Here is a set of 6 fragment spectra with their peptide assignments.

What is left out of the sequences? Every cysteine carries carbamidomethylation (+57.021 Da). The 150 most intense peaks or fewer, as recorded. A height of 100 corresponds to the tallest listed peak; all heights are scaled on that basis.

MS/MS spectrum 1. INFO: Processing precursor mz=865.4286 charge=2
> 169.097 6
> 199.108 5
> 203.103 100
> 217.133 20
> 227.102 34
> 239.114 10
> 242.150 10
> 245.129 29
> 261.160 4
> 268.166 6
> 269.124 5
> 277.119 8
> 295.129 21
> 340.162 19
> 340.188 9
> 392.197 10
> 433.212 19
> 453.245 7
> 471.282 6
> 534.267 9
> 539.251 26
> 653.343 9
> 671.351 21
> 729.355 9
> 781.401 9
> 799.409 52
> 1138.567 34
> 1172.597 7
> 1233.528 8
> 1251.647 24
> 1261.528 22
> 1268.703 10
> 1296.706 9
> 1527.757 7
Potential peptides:
  HTVSFVQPNGAIFEPS (confidence 0.90)
Ions assigned:
203.10	y2
799.41	b7
1138.57	b11
227.10	int EP
1251.65	b12
671.35	b6
340.16	int QPN
242.15	int GAI
239.11	b2
653.34	b6-H2O
781.40	b7-H2O
534.27	b10^2+
277.12	int FE
1527.76	b14
453.25	int PNGAI
269.12	int PNG
199.11	int EP-CO
261.16	int IF

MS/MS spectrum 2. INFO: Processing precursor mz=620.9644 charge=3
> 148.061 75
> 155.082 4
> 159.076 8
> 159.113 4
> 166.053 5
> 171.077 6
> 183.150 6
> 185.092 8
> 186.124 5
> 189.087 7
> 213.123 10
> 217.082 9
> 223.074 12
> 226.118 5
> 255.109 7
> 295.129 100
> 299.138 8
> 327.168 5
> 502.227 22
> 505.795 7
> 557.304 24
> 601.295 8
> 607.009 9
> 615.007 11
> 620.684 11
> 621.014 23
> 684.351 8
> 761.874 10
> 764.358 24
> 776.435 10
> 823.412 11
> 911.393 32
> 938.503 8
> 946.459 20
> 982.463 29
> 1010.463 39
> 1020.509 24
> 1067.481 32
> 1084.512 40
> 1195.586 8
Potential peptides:
  SEERVYM(ox)VGKANSVFE (confidence 0.99)
Ions assigned:
295.13	y2
148.06	y1
1010.46	b8
1067.48	b9
911.39	b7
982.46	a8
764.36	b6
502.23	b4
946.46	b8-CH4SO
217.08	b2
601.30	b5
1195.59	b10
189.09	a2
186.12	int GK

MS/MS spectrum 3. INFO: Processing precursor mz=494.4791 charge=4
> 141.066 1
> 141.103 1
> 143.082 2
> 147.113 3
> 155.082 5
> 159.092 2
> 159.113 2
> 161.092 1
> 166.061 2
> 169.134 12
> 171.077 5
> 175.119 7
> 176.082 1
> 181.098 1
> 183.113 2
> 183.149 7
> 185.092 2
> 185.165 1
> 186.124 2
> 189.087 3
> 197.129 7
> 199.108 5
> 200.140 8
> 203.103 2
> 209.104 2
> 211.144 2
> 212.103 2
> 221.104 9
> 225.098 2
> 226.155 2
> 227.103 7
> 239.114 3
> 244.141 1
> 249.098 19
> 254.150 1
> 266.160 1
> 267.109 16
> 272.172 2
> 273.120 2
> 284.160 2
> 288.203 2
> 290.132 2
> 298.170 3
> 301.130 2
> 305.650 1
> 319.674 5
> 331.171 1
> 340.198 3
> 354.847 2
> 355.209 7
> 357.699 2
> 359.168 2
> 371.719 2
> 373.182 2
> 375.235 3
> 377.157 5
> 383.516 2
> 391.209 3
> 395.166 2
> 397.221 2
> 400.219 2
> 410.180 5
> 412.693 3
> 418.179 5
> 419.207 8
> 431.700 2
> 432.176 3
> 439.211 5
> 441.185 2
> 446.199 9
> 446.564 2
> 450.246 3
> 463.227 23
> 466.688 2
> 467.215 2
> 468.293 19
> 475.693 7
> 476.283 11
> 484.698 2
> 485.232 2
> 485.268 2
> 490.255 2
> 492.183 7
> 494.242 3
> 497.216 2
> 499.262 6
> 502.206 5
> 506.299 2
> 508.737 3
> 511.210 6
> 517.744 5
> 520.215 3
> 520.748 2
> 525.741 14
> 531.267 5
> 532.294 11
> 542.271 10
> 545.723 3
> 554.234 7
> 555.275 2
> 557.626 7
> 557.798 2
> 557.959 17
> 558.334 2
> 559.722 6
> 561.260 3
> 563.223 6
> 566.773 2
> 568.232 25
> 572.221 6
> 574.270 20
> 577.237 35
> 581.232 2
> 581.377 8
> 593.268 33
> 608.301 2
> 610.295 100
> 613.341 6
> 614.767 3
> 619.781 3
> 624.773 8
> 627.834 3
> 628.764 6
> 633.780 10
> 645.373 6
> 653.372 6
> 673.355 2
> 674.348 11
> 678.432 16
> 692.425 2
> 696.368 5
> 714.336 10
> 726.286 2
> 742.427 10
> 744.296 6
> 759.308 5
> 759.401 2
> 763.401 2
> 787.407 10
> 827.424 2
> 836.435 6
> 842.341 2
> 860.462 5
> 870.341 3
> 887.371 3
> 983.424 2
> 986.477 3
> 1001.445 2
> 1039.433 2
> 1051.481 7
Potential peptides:
  EHQDAYHSANLVFSRSN (confidence 0.90)
Ions assigned:
610.30	y5
577.24	b10^2+
593.27	y5-NH3
568.23	b10-H2O^2+
463.23	y4
249.10	b2-H2O
267.11	b2
633.78	b11^2+
446.20	y4-NH3
624.77	b11-H2O^2+
492.18	b4-H2O
475.69	b8-H2O^2+
744.30	b6
511.21	b9-H2O^2+
563.22	b5-H2O
410.18	int HSAN
377.16	b3-H2O
432.18	b7-H2O^2+
239.11	a2
520.22	b9^2+
391.21	int FSR
359.17	y3-NH3
581.23	b5
273.12	int SAN
726.29	b6-H2O
395.17	b3
484.70	b8^2+
1039.43	b9
301.13	int YH
441.19	b7^2+
225.10	int HS
305.65	y5^2+
331.17	int SRS
244.14	int SR

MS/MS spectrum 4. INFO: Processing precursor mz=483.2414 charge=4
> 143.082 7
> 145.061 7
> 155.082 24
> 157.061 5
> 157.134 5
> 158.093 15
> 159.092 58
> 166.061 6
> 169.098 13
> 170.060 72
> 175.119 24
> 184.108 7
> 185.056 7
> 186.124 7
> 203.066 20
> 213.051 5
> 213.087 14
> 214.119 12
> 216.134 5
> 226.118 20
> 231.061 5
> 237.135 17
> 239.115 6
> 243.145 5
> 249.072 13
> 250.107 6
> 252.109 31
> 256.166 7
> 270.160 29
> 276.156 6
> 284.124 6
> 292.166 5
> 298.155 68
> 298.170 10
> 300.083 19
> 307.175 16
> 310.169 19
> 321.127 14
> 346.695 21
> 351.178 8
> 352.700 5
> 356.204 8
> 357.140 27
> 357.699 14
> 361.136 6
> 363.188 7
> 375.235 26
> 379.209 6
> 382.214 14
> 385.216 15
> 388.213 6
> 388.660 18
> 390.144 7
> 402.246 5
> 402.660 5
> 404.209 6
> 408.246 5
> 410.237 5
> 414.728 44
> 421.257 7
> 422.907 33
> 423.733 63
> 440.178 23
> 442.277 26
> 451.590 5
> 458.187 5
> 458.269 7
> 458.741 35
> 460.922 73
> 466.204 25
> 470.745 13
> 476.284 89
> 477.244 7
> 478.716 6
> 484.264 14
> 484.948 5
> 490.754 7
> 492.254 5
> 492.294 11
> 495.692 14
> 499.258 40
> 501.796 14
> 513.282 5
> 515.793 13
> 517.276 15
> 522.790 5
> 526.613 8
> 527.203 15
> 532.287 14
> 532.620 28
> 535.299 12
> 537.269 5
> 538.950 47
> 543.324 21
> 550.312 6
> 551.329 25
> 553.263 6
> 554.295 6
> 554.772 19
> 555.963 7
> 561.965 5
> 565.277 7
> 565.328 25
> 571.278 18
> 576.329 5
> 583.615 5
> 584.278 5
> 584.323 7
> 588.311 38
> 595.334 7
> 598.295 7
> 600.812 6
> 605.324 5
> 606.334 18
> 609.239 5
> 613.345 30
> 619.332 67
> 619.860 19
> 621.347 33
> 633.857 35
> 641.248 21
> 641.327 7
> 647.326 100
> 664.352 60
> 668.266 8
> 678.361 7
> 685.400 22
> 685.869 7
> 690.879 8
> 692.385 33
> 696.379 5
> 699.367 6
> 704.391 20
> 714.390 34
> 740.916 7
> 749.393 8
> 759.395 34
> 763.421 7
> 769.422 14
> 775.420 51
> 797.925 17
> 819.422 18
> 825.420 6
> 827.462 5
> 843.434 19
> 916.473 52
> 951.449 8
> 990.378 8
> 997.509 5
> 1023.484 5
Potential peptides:
  AQRAGYKAAIVHNVDSDD (confidence 0.99)
Ions assigned:
647.33	b6
460.92	b13^3+
619.33	a6
423.73	b8^2+
775.42	b7
414.73	b8-H2O^2+
633.86	b12^2+
422.91	b12^3+
466.20	int HNVD
565.33	b11^2+
797.93	b15^2+
532.29	b15^3+
249.07	y2
515.79	b10^2+
356.20	b3
690.88	b13^2+
351.18	int VHN
421.26	int AIVH
256.17	int AAI
379.21	b7-H2O^2+
388.21	b7^2+
231.06	y2-H2O

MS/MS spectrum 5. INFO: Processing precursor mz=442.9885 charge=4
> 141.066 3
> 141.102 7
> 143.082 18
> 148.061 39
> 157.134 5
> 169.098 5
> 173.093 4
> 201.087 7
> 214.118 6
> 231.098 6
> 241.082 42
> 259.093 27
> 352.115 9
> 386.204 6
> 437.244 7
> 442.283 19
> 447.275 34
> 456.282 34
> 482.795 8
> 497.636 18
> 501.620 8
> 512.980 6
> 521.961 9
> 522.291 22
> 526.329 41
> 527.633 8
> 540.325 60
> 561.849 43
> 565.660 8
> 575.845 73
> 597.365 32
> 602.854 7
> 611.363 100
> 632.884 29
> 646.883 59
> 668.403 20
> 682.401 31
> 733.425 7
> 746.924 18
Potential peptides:
  GAKRRAVATPAAAAAEEE (confidence 0.90)
Ions assigned:
611.36	b13^2+
575.85	b12^2+
540.33	b11^2+
646.88	b14^2+
148.06	y1
447.28	b9-H2O^2+
456.28	b9^2+
682.40	b15^2+
259.09	y2-H2O
143.08	int AA
746.92	b16^2+
141.10	int PA-CO
602.85	b13-NH3^2+
201.09	int AE
214.12	int AAA
169.10	int PA
173.09	int AT

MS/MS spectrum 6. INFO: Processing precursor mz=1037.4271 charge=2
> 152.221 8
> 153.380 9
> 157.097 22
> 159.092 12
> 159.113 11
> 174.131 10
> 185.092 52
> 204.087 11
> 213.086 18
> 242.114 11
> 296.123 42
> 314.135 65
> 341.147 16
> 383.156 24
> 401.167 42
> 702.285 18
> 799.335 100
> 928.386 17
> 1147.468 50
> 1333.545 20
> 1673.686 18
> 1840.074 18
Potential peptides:
  SPESPDQWSSSSPHSASDW (confidence 0.90)
Ions assigned:
799.34	y7
314.14	b3
185.09	b2
1147.47	y11
296.12	b3-H2O
401.17	b4
383.16	b4-H2O
157.10	a2
1333.55	y12
702.29	y6
1673.69	y15
213.09	int PD
341.15	int PDQ
159.09	imm. W

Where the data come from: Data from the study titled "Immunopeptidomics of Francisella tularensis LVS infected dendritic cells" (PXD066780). Which protease was used? None; the peptides were measured undigested. The experiment used Q Exactive as its mass spectrometer.